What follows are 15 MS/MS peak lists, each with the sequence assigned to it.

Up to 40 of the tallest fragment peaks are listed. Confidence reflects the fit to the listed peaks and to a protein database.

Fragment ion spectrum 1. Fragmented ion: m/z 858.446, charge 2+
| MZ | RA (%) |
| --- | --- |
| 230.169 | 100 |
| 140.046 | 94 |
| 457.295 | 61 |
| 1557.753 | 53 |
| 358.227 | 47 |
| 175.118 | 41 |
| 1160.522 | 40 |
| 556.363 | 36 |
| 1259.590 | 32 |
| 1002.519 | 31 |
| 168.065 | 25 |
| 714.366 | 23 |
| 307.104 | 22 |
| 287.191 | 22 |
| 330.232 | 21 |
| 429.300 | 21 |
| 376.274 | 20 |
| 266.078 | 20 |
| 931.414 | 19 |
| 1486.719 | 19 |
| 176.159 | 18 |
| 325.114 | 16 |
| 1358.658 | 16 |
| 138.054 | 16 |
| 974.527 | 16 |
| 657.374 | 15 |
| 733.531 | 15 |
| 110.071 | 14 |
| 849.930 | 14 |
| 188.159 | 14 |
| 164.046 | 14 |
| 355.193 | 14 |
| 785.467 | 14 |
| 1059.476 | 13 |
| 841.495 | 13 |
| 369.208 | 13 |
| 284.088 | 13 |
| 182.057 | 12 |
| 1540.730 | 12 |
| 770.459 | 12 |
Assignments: 175.12 (y1); 230.17 (whole tag); 287.19 (b1); 330.23 (a2); 358.23 (b2); 429.30 (a3); 457.30 (b3); 556.36 (b4); 714.37 (y6); 785.47 (b6); 849.93 (precursor-NH3 2+); 931.41 (y8); 974.53 (a8); 1002.52 (b8); 1059.48 (y9); 1160.52 (y10); 1259.59 (y11); 1358.66 (y12)
ID: [TMT6plex]-GAVVTQGC[Carbamidomethyl]PAGWQR
Confidence in the match: high, 99%
Elemental formula: C71[13C]4H119N22[15N]O21S
Explained intensity: 55%
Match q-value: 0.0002
Source protein: Macrophage mannose receptor 1-like (NEMVEDRAFT_v1g196785, A7RGD7)
Neutral mass: 1714.877 Da

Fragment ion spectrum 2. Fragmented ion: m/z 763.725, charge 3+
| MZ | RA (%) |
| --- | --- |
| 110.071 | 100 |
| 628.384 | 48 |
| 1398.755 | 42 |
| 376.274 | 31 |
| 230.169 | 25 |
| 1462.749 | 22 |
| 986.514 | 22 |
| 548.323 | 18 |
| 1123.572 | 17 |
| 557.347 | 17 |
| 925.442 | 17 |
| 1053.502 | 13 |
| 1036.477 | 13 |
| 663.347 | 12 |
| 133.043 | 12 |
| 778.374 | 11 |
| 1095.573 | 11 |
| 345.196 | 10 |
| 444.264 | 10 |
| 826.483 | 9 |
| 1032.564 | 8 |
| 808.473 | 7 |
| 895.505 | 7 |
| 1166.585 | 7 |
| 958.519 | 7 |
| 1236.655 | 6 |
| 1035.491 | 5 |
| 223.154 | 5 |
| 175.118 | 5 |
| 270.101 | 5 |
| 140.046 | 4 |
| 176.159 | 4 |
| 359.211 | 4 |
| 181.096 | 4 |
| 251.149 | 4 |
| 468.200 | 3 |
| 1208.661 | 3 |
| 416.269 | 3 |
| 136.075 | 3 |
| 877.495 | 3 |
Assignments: 110.07 (immonium H); 133.04 (immonium C(cam)); 223.15 (internal HI-CO); 230.17 (whole tag); 251.15 (internal HI); 345.20 (b1); 376.27 (y1); 416.27 (a2); 444.26 (b2); 548.32 (y3); 557.35 (b3); 628.38 (b4); 663.35 (y4); 778.37 (y5); 808.47 (b6-H2O); 826.48 (b6); 925.44 (y6); 958.52 (a7); 986.51 (b7); 1035.49 (y7-H2O); 1036.48 (y7-NH3); 1053.50 (y7); 1095.57 (a8); 1123.57 (b8); 1166.59 (y8); 1208.66 (a9); 1236.66 (b9)
ID: [TMT6plex]-DVLAPTC[Carbamidomethyl]HIQFDDGDK[TMT6plex]
Confidence in the match: high, 99%
Elemental formula: C94[13C]8H159N23[15N]2O32S
Explained intensity: 79%
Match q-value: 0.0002
Source protein: Tudor domain-containing protein (NEMVEDRAFT_v1g248415, A7T0X8)
Neutral mass: 2288.153 Da

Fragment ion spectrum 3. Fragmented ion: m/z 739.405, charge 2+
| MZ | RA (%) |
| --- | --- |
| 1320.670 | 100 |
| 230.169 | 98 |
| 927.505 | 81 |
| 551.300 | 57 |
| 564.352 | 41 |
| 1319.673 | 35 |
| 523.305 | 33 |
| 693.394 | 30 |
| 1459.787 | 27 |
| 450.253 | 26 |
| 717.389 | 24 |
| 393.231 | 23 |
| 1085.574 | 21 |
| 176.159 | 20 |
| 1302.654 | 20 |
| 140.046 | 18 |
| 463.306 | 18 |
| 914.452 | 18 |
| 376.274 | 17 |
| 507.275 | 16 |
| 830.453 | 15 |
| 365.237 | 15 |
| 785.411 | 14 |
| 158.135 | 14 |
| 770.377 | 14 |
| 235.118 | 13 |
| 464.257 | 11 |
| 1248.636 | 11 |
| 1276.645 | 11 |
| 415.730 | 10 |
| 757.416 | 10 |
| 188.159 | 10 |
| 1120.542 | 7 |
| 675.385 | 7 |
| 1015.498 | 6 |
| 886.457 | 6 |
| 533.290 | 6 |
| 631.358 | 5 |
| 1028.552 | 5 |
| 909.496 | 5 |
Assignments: 230.17 (whole tag); 235.12 (internal PH); 365.24 (a1); 376.27 (y1); 393.23 (b1); 415.73 (y5 2+); 450.25 (b2); 463.31 (y2); 464.26 (y6 2+); 523.31 (a3); 533.29 (b3-H2O); 551.30 (b3); 564.35 (y3); 675.39 (y4-H2O); 693.39 (y4); 757.42 (a5); 785.41 (b5); 830.45 (y5); 886.46 (a6); 909.50 (y6-H2O); 914.45 (b6); 927.51 (y6); 1015.50 (b7); 1028.55 (y7); 1085.57 (y8)
ID: [TMT6plex]-YGTPHETSK[TMT6plex]
Confidence in the match: high, 99%
Elemental formula: C60[13C]8H106N14[15N]2O20
Explained intensity: 64%
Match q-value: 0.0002
Source protein: Class II aldolase/adducin N-terminal domain-containing protein (NEMVEDRAFT_v1g204900, A7S0I0)
Neutral mass: 1476.795 Da

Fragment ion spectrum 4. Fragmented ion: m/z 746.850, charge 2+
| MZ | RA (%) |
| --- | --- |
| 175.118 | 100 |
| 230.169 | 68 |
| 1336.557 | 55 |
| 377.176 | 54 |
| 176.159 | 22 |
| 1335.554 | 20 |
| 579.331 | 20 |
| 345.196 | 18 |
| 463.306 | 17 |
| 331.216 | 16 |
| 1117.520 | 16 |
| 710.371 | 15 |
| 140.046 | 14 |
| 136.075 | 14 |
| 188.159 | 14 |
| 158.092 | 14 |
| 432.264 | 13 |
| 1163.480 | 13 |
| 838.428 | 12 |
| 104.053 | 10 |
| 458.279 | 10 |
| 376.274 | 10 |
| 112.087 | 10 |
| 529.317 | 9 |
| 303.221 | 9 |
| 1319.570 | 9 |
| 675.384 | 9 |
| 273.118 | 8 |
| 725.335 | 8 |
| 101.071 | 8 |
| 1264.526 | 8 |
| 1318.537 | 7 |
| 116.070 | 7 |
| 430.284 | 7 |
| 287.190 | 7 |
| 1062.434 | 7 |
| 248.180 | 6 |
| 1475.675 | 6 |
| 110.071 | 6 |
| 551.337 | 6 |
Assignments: 101.07 (immonium Q); 104.05 (immonium M); 112.09 (immonium R-NH3); 136.08 (immonium Y); 158.09 (y1-NH3); 175.12 (y1); 230.17 (whole tag); 273.12 (y2-NH3); 303.22 (a1); 331.22 (b1); 377.18 (y3); 432.26 (b2); 551.34 (a3); 579.33 (b3); 710.37 (b4); 838.43 (b5)
ID: [TMT6plex]-TTFMQYDSDR
Confidence in the match: high, 99%
Elemental formula: C61[13C]4H98N15[15N]O22S
Explained intensity: 55%
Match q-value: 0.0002
Source protein: EF-hand domain-containing protein (NEMVEDRAFT_v1g81972, A7RI54)
Neutral mass: 1491.685 Da

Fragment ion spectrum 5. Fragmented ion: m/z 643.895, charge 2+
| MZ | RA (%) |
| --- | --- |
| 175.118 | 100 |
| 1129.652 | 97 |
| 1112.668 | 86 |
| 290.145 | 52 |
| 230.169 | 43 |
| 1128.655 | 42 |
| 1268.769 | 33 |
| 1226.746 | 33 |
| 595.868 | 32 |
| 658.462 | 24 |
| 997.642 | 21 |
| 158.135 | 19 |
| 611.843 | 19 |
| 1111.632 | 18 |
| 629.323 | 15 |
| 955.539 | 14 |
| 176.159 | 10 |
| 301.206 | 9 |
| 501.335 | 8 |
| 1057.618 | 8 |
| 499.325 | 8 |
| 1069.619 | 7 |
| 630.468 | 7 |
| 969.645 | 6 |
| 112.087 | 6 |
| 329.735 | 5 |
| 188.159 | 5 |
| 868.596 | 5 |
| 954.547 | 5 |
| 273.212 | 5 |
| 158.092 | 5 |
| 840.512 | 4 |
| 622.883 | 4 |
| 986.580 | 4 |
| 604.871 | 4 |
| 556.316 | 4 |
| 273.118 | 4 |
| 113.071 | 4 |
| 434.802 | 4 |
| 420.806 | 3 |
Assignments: 112.09 (immonium R-NH3); 158.09 (y1-NH3); 175.12 (y1); 230.17 (whole tag); 273.12 (y2-NH3); 273.21 (a1); 290.15 (y2); 301.21 (b1); 434.80 (b4 2+); 499.33 (b5 2+); 629.32 (y5); 630.47 (a2); 658.46 (b2); 868.60 (b4); 969.65 (a5); 986.58 (y6); 997.64 (b5); 1112.67 (b6)
ID: [TMT6plex]-AK[TMT6plex]PLEDR
Confidence in the match: fairly high, 95%
Elemental formula: C51[13C]8H101N13[15N]2O16
Explained intensity: 52%
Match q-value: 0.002
Source protein: VWFA domain-containing protein (NEMVEDRAFT_v1g207953, A7S7E3)
Neutral mass: 1285.775 Da

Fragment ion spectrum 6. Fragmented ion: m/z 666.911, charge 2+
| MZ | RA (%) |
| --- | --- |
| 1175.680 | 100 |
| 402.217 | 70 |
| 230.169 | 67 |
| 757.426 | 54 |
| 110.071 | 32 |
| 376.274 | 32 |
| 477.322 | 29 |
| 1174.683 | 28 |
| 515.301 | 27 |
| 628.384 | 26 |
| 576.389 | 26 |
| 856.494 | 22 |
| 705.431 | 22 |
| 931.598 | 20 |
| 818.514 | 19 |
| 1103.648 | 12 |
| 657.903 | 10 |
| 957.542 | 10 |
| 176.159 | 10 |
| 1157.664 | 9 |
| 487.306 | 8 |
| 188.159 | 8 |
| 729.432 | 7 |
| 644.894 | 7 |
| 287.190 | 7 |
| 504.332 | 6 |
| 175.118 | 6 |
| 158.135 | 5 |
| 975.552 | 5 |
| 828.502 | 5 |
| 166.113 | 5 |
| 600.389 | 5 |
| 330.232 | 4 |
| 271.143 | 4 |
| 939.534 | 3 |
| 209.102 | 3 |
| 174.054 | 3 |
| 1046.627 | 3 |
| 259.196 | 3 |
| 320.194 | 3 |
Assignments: 230.17 (whole tag); 259.20 (a1); 287.19 (b1); 376.27 (y1); 402.22 (b2); 477.32 (y2); 487.31 (a3); 515.30 (b3); 576.39 (y3); 600.39 (a4); 628.38 (b4); 657.90 (precursor-H2O 2+); 705.43 (y4); 729.43 (a5); 757.43 (b5); 818.51 (y5); 828.50 (a6); 856.49 (b6); 931.60 (y6); 939.53 (b7-H2O); 957.54 (b7); 1046.63 (y7)
ID: [TMT6plex]-GDILEVTK[TMT6plex]
Confidence in the match: high, 99%
Elemental formula: C54[13C]8H107N11[15N]2O18
Explained intensity: 65%
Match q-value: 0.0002
Source protein: Rho guanine nucleotide exchange factor 7 (NEMVEDRAFT_v1g245940, A7SKW6)
Neutral mass: 1331.807 Da

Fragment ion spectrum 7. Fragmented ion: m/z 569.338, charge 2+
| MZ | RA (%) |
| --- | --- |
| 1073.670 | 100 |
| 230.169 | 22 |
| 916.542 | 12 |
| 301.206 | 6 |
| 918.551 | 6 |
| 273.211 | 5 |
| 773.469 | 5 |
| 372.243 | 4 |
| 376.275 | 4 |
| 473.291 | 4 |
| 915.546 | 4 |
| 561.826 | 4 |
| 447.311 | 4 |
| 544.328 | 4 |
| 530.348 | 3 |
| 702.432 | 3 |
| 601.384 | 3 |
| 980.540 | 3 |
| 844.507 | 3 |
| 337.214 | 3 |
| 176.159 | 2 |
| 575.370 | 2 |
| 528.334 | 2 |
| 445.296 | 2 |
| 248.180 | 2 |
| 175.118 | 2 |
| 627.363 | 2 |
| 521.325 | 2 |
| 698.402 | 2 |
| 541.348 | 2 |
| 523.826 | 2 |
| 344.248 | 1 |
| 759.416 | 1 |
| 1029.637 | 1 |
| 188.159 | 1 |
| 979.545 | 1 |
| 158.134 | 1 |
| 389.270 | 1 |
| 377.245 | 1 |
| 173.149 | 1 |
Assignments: 230.17 (whole tag); 273.21 (a1); 301.21 (b1); 344.25 (a2); 372.24 (b2); 376.28 (y1); 445.30 (a3); 447.31 (y2); 473.29 (b3); 530.35 (y3-CH4SO); 544.33 (b4); 601.38 (y4-CH4SO); 627.36 (b5-CH4SO); 698.40 (b6-CH4SO); 702.43 (y5-CH4SO); 773.47 (y6-CH4SO)
ID: [TMT6plex]-AATAM[Oxidation]AK[TMT6plex]
Confidence in the match: fairly high, 90%
Elemental formula: C43[13C]8H90N10[15N]2O14S
Explained intensity: 32%
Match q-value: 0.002
Source protein: Pyrroline-5-carboxylate reductase (NEMVEDRAFT_v1g160797, A7RN43)
Neutral mass: 1136.661 Da

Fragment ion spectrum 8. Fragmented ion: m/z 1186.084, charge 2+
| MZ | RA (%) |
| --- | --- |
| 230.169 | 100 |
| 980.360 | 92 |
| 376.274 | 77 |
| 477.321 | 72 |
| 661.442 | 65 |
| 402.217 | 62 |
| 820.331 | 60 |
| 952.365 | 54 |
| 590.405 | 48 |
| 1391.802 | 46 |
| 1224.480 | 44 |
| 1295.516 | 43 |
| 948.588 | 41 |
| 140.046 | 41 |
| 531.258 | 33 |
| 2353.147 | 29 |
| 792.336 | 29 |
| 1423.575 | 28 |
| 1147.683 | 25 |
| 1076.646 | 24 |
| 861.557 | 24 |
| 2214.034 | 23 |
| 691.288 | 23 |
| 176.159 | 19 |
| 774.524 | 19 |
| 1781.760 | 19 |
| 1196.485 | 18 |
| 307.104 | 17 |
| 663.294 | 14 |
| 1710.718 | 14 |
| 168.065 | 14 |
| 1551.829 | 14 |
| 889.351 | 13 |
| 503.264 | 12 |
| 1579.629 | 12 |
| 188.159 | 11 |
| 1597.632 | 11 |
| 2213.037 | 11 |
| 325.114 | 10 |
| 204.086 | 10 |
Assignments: 230.17 (whole tag); 376.27 (y1); 402.22 (b2); 477.32 (y2); 503.26 (a3); 531.26 (b3); 590.41 (y3); 661.44 (y4); 663.29 (a4); 691.29 (b4); 774.52 (y5); 792.34 (a5); 820.33 (b5); 861.56 (y6); 948.59 (y7); 952.37 (a6); 980.36 (b6); 1076.65 (y8); 1147.68 (y9); 1196.49 (a8); 1224.48 (b8); 1295.52 (b9); 1391.80 (y11); 1423.58 (b10); 1551.83 (y12); 1579.63 (b12-H2O); 1597.63 (b12); 1710.72 (b13); 1781.76 (b14)
ID: [TMT6plex]-GDEC[Carbamidomethyl]EC[Carbamidomethyl]PFAQSSIALTK[TMT6plex]
Confidence in the match: high, 99%
Elemental formula: C95[13C]8H165N23[15N]2O34S2
Explained intensity: 85%
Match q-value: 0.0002
Source protein: ELMO domain-containing protein (NEMVEDRAFT_v1g171873, A7SLG8)
Neutral mass: 2370.153 Da

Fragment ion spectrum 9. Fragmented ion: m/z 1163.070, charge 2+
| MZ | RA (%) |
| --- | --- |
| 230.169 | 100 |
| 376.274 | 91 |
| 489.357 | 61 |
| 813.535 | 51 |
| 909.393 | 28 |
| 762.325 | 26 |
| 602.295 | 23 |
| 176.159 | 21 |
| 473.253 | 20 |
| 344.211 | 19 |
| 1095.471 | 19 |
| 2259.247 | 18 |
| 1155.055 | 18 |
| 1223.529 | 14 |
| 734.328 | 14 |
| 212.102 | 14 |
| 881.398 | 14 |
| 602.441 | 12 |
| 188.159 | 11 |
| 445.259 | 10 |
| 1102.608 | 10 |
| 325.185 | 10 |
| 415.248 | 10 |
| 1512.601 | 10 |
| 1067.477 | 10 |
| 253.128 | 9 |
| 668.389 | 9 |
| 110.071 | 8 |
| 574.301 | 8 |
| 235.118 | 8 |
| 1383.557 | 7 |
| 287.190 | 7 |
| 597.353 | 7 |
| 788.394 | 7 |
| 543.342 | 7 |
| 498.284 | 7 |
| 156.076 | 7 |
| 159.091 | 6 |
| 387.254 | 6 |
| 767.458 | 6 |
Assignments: 159.09 (immonium W); 212.10 (internal PN); 230.17 (whole tag); 325.19 (internal PNL); 344.21 (b1); 376.27 (y1); 445.26 (a2); 473.25 (b2); 489.36 (y2); 574.30 (a3); 602.30 (b3); 602.44 (y3); 734.33 (a4); 762.33 (b4); 813.54 (y5); 881.40 (a5); 909.39 (b5); 1067.48 (a6); 1095.47 (b6); 1102.61 (y7); 1223.53 (b7); 1383.56 (b8); 1512.60 (b9)
ID: [TMT6plex]-NEEC[Carbamidomethyl]FWQC[Carbamidomethyl]EPNLIK[TMT6plex]
Confidence in the match: high, 99%
Elemental formula: C97[13C]8H159N23[15N]2O30S2
Explained intensity: 78%
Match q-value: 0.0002
Source protein: Folate receptor-like domain-containing protein (NEMVEDRAFT_v1g237742, A7REX3)
Neutral mass: 2324.125 Da

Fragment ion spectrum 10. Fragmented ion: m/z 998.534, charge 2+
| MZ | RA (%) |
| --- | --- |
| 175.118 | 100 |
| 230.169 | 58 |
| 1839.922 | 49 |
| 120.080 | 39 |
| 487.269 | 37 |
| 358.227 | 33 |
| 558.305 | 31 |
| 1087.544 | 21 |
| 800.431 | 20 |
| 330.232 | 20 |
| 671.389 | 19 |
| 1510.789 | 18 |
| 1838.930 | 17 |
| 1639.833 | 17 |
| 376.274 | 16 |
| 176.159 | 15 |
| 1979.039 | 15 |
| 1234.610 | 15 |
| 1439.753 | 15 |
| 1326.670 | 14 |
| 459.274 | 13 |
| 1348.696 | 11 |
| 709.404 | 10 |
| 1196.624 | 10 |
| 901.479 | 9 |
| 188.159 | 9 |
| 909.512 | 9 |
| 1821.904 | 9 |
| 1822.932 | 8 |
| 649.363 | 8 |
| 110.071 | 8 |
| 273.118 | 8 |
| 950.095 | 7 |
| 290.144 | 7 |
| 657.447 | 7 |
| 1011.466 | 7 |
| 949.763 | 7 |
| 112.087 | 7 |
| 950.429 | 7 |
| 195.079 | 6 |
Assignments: 112.09 (immonium R-NH3); 120.08 (immonium F); 175.12 (y1); 230.17 (whole tag); 273.12 (y2-NH3); 290.14 (y2); 330.23 (a1); 358.23 (b1); 459.27 (a2); 487.27 (b2); 558.31 (b3); 649.36 (y5); 671.39 (b4); 800.43 (b5); 901.48 (b6); 909.51 (y7); 1087.54 (b8); 1196.62 (y10); 1234.61 (b9)
ID: [TMT6plex]-QEALETGEFIFVIDR
Confidence in the match: high, 99%
Elemental formula: C88[13C]4H143N20[15N]O28
Explained intensity: 63%
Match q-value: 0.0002
Source protein: von Willebrand factor A domain-containing protein 5A (NEMVEDRAFT_v1g92763, A7RTF3)
Neutral mass: 1995.053 Da

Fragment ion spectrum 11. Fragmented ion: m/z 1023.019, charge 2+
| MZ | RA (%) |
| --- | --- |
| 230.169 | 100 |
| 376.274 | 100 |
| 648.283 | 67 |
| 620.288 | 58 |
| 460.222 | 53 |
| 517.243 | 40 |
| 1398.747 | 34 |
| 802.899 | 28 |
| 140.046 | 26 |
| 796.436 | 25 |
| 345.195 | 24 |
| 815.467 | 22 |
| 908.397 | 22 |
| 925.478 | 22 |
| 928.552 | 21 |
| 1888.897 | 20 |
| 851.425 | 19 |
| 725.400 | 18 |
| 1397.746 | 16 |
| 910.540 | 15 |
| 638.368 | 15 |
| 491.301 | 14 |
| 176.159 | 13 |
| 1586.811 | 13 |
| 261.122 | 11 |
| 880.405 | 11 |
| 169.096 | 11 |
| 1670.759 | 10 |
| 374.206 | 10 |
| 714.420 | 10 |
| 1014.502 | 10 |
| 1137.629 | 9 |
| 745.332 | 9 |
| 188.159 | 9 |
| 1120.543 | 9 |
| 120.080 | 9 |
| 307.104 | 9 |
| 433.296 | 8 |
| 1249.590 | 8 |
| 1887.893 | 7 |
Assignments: 120.08 (immonium F); 230.17 (whole tag); 261.12 (internal PY); 345.20 (b1); 374.21 (internal PYL); 376.27 (y1); 460.22 (b2); 491.30 (y2); 517.24 (b3); 620.29 (a4); 638.37 (y3); 648.28 (b4); 725.40 (y4); 745.33 (b5); 796.44 (y5); 880.41 (a6); 908.40 (b6); 925.48 (y6); 1014.50 (precursor-NH3 2+); 1120.54 (b8); 1137.63 (y8); 1249.59 (b9); 1397.75 (y10)
ID: [TMT6plex]-DDGMPYLVEASFDK[TMT6plex]
Confidence in the match: high, 99%
Elemental formula: C86[13C]8H143N17[15N]2O29S
Explained intensity: 71%
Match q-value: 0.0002
Source protein: Alpha-galactosidase (NEMVEDRAFT_v1g170108, A7SFR2)
Neutral mass: 2044.023 Da

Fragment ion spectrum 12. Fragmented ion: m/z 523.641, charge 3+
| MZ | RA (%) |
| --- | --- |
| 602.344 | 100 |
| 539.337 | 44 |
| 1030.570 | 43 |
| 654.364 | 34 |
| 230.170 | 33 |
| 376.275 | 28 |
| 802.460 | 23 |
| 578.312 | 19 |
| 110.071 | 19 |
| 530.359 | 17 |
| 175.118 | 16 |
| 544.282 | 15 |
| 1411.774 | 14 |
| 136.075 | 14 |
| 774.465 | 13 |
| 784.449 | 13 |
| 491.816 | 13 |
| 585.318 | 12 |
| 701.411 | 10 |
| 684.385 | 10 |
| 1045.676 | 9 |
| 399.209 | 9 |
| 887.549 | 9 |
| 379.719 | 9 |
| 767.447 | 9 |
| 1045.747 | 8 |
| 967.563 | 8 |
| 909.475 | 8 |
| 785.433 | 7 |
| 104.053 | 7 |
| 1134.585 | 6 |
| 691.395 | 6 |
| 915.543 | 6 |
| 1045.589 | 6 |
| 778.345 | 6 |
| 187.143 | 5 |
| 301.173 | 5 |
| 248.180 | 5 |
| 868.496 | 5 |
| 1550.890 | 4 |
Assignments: 136.08 (immonium Y); 230.17 (whole tag); 376.28 (y1); 539.34 (y2); 585.32 (b3-NH3); 602.34 (b3); 654.36 (y3); 684.39 (b4-NH3); 701.41 (b4); 767.45 (y4); 774.47 (a5); 784.45 (b5-H2O); 785.43 (b5-NH3); 802.46 (b5); 868.50 (y5); 887.55 (a6); 915.54 (b6); 967.56 (y6); 1030.57 (b7)
ID: [TMT6plex]-RTDVTIDYK[TMT6plex]
Confidence in the match: high, 99%
Elemental formula: C64[13C]8H119N15[15N]2O21
Explained intensity: 67%
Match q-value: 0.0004
Source protein: Small ribosomal subunit protein bS18m (NEMVEDRAFT_v1g198846, A7RLH4)
Neutral mass: 1567.901 Da

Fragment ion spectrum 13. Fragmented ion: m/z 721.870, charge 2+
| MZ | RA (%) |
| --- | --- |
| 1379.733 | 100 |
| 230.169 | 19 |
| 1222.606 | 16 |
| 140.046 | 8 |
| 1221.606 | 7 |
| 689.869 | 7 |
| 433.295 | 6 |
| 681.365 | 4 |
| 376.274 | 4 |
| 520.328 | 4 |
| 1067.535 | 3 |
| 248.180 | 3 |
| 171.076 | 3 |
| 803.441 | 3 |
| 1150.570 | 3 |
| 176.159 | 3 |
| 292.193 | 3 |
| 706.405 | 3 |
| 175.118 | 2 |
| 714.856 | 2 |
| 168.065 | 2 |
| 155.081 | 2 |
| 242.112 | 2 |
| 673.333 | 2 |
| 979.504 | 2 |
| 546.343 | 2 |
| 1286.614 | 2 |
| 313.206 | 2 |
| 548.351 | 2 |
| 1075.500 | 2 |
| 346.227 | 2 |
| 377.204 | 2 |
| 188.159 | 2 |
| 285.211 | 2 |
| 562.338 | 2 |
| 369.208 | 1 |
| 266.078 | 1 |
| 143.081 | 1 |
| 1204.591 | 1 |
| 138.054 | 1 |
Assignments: 230.17 (whole tag); 376.27 (y1); 377.20 (b1); 433.30 (y2); 520.33 (y3); 673.33 (b5-CH4SO); 689.87 (precursor-CH4SO 2+); 706.41 (y4); 979.50 (y7)
ID: [TMT6plex]-M[Oxidation]SGSEWSGK[TMT6plex]
Confidence in the match: fairly high, 90%
Elemental formula: C56[13C]8H101N13[15N]2O20S
Explained intensity: 20%
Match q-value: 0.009
Neutral mass: 1441.725 Da

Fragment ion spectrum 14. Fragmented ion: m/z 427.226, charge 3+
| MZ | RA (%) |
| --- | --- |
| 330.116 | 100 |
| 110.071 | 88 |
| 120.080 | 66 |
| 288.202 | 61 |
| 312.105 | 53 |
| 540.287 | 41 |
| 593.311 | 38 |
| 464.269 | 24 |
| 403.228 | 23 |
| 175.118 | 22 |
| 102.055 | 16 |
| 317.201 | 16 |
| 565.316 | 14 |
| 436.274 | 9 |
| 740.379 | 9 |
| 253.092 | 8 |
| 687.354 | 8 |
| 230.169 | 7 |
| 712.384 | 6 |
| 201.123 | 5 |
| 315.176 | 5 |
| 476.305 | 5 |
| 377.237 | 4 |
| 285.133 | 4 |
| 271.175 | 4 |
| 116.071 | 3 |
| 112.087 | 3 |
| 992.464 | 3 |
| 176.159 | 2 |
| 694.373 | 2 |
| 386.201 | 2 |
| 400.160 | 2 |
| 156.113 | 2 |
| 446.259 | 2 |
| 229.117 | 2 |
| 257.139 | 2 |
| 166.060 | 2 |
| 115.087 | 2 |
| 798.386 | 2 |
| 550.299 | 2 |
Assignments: 102.06 (immonium E); 110.07 (immonium H); 112.09 (immonium R-NH3); 120.08 (immonium F); 175.12 (y1); 201.12 (internal DL-CO); 229.12 (internal DL); 230.17 (whole tag); 253.09 (internal HD); 257.14 (internal FH-CO); 271.18 (y2-NH3); 285.13 (internal FH); 288.20 (y2); 317.20 (b1); 386.20 (y3-NH3); 400.16 (internal FHD); 403.23 (y3); 436.27 (a2); 446.26 (b2-H2O); 464.27 (b2); 540.29 (y4); 565.32 (a3); 593.31 (b3); 687.35 (y5); 712.38 (a4); 740.38 (b4); 798.39 (y6-H2O); 992.46 (b6)
ID: [TMT6plex]-SFEFHDLR
Confidence in the match: high, 99%
Elemental formula: C56[13C]4H87N14[15N]O16
Explained intensity: 73%
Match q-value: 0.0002
Neutral mass: 1278.656 Da

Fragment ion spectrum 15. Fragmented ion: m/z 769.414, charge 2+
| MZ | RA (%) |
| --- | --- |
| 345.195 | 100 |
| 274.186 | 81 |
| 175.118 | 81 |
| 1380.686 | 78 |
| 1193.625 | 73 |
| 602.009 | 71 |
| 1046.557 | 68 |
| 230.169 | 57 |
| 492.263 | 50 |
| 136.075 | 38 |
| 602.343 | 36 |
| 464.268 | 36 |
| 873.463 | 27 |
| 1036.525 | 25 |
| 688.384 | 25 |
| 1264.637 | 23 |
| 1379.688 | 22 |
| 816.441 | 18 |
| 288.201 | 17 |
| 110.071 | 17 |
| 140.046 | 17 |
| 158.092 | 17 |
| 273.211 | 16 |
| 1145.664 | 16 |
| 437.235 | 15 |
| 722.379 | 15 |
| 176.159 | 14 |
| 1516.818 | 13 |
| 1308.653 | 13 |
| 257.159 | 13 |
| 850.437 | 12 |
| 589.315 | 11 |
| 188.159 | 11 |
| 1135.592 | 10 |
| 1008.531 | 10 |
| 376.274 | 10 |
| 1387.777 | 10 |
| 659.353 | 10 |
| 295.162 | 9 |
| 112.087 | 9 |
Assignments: 112.09 (immonium R-NH3); 136.08 (immonium Y); 158.09 (y1-NH3); 175.12 (y1); 230.17 (whole tag); 257.16 (y2-NH3); 274.19 (y2); 345.20 (b1); 464.27 (a2); 492.26 (b2); 589.32 (b3); 688.38 (b4); 722.38 (y6); 816.44 (b5); 850.44 (y7); 873.46 (b6); 1008.53 (a7); 1036.53 (b7); 1046.56 (y9); 1135.59 (b8); 1193.63 (y10); 1264.64 (b9)
ID: [TMT6plex]-DFPVQGYVEVR
Confidence in the match: high, 99%
Elemental formula: C68[13C]4H109N16[15N]O20
Explained intensity: 67%
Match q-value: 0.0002
Neutral mass: 1536.813 Da

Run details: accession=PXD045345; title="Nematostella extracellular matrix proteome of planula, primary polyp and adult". Sample from Nematostella vectensis. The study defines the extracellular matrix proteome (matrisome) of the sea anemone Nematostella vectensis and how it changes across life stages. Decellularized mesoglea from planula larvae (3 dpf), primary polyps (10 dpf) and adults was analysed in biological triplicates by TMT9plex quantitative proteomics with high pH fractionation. Proteolytic enzyme: trypsin. Which instrument? Q Exactive.